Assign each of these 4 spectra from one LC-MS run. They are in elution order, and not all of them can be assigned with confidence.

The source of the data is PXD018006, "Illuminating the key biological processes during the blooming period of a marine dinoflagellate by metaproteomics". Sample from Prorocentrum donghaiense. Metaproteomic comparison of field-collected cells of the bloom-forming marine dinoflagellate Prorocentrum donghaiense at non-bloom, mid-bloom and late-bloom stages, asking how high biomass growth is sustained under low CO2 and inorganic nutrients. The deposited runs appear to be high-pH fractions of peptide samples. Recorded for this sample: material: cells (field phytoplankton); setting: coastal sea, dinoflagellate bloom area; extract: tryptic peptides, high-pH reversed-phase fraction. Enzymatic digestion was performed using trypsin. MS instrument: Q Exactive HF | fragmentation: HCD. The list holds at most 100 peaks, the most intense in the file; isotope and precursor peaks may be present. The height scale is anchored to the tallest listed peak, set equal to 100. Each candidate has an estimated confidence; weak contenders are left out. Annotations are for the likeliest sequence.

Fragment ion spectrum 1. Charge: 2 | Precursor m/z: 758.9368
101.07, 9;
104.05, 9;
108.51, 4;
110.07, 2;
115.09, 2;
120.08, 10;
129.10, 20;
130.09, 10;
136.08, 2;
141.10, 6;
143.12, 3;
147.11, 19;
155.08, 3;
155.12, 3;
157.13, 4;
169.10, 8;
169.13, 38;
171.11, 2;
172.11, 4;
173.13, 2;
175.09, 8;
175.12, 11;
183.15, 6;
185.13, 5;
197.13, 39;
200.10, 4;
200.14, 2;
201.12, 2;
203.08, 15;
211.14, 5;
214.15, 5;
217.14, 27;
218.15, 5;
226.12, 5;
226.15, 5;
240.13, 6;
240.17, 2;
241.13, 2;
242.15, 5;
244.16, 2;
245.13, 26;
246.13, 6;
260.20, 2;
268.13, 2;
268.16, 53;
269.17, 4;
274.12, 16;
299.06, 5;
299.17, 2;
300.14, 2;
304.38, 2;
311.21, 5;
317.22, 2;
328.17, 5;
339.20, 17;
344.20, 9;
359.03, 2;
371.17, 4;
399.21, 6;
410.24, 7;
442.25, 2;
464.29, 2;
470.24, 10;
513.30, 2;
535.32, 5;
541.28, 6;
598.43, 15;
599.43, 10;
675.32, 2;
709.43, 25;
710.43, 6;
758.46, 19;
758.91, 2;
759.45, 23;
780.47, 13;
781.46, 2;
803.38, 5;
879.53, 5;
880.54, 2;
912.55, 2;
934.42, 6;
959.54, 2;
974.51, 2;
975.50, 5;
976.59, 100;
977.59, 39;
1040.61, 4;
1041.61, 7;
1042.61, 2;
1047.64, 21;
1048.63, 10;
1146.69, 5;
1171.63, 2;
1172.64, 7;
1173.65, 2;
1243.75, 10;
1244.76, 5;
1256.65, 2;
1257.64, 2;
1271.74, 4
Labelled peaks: 101.07: imm(Q), 104.05: imm(M), 129.10: y1-18, 130.09: y1-17, 147.11: y1, 217.14: a2, 245.13: b2, 246.13: b2 13C, 260.20: y2, 344.20: b3, 598.43: y5, 599.43: y5 13C, 912.55: y8, 1040.61: y10, 1041.61: y10 13C, 1042.61: y10 13C2, 1171.63: y11, 1172.64: y11 13C, 1173.65: y11 13C2
Sequences that fit:
1. MIVMGAQADPKLLK at M+2, about even, 60%
Measured neutral mass: 1515.859 Da (M+2 peak)

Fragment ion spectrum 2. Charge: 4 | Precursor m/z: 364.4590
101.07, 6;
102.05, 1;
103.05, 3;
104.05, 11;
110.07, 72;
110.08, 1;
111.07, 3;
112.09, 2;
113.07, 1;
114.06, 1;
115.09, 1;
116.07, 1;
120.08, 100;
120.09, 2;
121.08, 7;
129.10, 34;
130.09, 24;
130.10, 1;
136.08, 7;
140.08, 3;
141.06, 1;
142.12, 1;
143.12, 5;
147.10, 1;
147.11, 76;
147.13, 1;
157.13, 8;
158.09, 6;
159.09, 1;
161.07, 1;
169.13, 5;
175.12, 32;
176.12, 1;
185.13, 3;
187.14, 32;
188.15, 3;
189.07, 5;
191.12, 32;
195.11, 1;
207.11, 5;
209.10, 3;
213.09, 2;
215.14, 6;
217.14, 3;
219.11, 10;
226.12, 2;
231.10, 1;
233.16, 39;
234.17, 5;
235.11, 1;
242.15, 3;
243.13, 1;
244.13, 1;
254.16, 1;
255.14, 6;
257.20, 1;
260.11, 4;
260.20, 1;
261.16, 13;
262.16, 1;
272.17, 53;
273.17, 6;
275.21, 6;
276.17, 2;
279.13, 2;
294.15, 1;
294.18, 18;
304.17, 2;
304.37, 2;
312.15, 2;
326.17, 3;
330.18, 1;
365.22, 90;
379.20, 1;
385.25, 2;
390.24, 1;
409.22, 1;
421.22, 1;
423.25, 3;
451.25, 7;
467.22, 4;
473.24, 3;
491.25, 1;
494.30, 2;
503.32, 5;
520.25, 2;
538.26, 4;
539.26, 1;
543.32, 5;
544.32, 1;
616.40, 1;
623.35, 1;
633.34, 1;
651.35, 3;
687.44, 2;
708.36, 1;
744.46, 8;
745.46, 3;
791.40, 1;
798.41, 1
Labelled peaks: 102.05: imm(E), 110.07: imm(H), 111.07: imm(H) 13C, 112.09: imm(R-17), 120.08: imm(F), 121.08: imm(F) 13C, 157.13: int. AI-28, 158.09: y1-17, 175.12: y1, 176.12: y1 13C, 185.13: int. AI, 187.14: int. TL-28, 188.15: int. TL-28 13C, 209.10: int. HA, 213.09: int. ET-18, 215.14: int. TL, 231.10: int. ET, 233.16: a2, 234.17: a2 13C, 242.15: int. AIG, 243.13: int. LE, 254.16: y2-18, 255.14: y2-17, 261.16: b2, 262.16: b2 13C, 272.17: y2, 273.17: y2 13C, 379.20: int. HAIG, 385.25: y3, 409.22: int. TVHA, 467.22: int. ETVH, 473.24: b4-18, 491.25: b4, 543.32: y5, 544.32: y5 13C, 798.41: b7
Sequences that fit:
1. FLETVHAIGTLPR at M+1, almost certain, 99%
PTMs: none; Elemental formula: C67H108N18O18; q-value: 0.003; Measured neutral mass: 1453.807 Da (M+1 peak)

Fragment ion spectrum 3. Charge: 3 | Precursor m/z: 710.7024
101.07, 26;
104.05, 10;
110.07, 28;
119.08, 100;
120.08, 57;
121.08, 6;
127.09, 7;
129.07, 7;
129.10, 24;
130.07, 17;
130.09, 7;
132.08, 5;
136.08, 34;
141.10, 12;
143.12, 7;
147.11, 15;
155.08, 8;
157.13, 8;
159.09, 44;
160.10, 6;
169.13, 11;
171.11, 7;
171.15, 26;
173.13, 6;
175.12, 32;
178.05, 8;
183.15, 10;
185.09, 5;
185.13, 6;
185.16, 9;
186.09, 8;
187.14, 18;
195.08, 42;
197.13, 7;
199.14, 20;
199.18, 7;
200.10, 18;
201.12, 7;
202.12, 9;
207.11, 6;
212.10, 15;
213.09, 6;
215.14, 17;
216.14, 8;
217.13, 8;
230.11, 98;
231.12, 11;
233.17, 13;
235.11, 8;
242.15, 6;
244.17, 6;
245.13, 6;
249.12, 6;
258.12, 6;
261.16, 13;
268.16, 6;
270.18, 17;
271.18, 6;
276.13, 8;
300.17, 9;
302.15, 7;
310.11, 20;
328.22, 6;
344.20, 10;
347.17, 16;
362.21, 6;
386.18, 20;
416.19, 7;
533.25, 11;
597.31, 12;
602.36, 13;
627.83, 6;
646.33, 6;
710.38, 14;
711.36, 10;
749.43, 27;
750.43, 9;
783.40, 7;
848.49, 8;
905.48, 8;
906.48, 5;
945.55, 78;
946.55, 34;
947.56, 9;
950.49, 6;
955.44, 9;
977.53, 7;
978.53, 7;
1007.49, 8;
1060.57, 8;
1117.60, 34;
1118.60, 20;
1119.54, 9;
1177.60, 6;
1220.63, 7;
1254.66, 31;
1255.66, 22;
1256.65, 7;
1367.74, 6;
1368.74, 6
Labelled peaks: 101.07: imm(Q), 110.07: imm(H), 120.08: imm(F), 121.08: imm(F) 13C, 159.09: imm(W), 160.10: imm(W) 13C, 175.12: y1, 202.12: a2, 212.10: b2-18, 213.09: b2-17, 230.11: b2, 231.12: b2 13C, 271.18: y2-17, 310.11: int. HGD, 344.20: int. PVF, 347.17: int. AQF, 386.18: int. QWA, 416.19: b3, 533.25: int. WAQF, 602.36: y5, 627.83: y11^2+, 749.43: y6, 750.43: y6 13C, 848.49: y7, 945.55: y8, 946.55: y8 13C, 947.56: y8 13C2, 950.49: y16^2+, 1060.57: y9, 1117.60: y10, 1118.60: y10 13C, 1254.66: y11, 1255.66: y11 13C, 1256.65: y11 13C2, 1367.74: y12, 1368.74: y12 13C
Sequences that fit:
1. TQWAQFIHGDPVFSNIIR at M+1, almost certain, 99%
PTMs: none; Elemental formula: C99H145N27O26; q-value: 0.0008; Measured neutral mass: 2129.085 Da (M+1 peak)

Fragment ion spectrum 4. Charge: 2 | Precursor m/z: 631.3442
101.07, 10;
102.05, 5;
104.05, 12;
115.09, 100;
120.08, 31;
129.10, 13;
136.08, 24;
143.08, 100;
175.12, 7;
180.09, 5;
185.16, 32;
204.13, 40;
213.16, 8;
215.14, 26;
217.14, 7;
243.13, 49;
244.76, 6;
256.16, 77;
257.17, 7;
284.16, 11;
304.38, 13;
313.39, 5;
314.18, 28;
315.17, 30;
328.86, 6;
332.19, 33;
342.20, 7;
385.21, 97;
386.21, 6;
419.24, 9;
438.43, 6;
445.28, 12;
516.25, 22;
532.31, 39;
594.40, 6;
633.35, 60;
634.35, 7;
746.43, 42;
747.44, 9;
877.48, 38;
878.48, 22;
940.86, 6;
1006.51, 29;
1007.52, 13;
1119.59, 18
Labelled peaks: 101.07: imm(Q), 102.05: imm(E), 104.05: imm(M), 115.09: a1, 129.10: y1-18, 143.08: b1, 204.13: y2, 215.14: int. LT, 243.13: int. IE, 256.16: b2, 257.17: b2 13C, 314.18: y3-18, 315.17: y3-17, 332.19: y3, 385.21: b3, 445.28: y4, 516.25: b4, 532.31: y5, 633.35: y6, 634.35: y6 13C, 746.43: y7, 747.44: y7 13C, 877.48: y8, 878.48: y8 13C, 1006.51: y9, 1007.52: y9 13C, 1119.59: y10
Sequences that fit:
1. [Carbamyl]-VIEMLTSLQGK, highly likely, 90%
PTMs: carbamylation on the N-terminus; Elemental formula: C54H96N14O18S; Precursor error: -0.7 ppm; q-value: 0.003; Measured neutral mass: 1260.674 Da